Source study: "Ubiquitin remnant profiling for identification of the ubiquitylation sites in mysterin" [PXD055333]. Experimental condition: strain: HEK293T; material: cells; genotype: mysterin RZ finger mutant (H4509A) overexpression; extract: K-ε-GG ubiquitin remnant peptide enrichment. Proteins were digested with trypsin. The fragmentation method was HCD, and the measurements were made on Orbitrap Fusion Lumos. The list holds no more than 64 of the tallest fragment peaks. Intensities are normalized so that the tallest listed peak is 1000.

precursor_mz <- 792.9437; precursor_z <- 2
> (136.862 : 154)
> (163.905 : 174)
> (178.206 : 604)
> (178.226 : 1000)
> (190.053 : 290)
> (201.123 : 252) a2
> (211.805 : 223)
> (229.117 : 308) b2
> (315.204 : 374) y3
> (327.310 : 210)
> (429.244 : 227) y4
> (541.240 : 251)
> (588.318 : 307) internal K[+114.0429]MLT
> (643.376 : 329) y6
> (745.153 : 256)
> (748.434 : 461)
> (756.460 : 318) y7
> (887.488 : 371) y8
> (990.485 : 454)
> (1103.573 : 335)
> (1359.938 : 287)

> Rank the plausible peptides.
1. DLINK[+114.0429]MLTINPAK (secure, 99%)

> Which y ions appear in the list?
y3, y4, y6, y7 and y8.

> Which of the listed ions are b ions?
b2.